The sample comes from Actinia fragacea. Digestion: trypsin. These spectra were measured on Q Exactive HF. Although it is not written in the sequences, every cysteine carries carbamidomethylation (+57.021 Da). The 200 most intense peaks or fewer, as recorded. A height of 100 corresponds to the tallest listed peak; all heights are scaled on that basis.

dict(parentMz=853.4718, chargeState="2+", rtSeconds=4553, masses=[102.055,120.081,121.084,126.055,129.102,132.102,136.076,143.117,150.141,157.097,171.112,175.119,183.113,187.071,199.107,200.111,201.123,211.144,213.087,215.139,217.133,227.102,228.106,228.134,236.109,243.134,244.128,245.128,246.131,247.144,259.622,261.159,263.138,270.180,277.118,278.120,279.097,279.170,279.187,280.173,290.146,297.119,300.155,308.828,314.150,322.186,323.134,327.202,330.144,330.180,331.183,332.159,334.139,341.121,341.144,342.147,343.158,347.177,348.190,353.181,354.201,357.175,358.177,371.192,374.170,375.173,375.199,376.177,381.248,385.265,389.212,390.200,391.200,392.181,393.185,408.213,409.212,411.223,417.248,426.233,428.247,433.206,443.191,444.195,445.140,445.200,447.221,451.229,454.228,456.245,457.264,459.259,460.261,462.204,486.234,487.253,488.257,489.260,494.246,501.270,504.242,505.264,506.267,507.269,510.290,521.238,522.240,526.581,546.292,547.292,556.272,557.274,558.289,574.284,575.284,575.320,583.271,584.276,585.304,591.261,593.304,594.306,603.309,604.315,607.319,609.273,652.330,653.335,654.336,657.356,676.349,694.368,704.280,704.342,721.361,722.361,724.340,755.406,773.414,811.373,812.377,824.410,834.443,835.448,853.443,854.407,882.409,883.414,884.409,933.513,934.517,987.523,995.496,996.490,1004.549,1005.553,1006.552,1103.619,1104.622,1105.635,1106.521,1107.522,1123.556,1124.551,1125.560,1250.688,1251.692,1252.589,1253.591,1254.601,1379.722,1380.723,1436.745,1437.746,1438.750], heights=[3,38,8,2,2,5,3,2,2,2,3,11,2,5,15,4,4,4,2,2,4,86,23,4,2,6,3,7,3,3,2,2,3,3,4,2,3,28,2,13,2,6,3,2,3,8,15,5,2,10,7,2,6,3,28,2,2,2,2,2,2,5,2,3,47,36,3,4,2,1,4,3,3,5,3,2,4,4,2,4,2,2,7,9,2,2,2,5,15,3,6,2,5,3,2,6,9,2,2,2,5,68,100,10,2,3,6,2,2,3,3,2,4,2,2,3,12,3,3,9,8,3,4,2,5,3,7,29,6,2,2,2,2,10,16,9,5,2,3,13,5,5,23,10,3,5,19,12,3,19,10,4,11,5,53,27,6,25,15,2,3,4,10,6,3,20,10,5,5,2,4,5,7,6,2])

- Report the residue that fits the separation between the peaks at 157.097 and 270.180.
  Measured gap 113.083 versus residue mass 113.084: a match to leucine or isoleucine (L/I).

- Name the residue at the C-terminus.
  R (arginine).

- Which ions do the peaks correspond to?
    102.055 Imm-E
  120.081 Imm-F
  121.084 Imm-F isotope
  129.102 a2+
  157.097 b2+
  175.119 y1+
  228.134 internal GLG
  270.180 b3+
  300.155 internal LGE
  322.186 y2+
  327.202 b4+
  334.139 internal GEF
  357.175 internal GLGE
  358.177 internal GLGE isotope
  417.248 internal FVAV
  428.247 a5+
  433.206 internal GEFV
  447.221 internal LGEF
  451.229 y3+
  456.245 b5+
  575.320 a6+
  585.304 b6-H2O+
  603.309 b6+
  604.315 b6+ isotope
  607.319 y5+
  721.361 y6+
  722.361 y6+ isotope
  755.406 b8-H2O+
  773.414 b8+
  834.443 y7+
  835.448 y7+ isotope
  933.513 y8+
  934.517 y8+ isotope
  987.523 y9-NH3+
  1004.549 y9+
  1005.553 y9+ isotope
  1006.552 y9+ 2nd isotope
  1103.619 y10+
  1104.622 y10+ isotope
  1105.635 y10+ 2nd isotope
  1250.688 y11+
  1251.692 y11+ isotope
  1379.722 y12+
  1380.723 y12+ isotope
  1436.745 y13+
  1437.746 y13+ isotope
  1438.750 y13+ 2nd isotope

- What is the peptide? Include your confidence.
  VGLGEFVAVLNGVEFR
Conf.: fairly high, 90%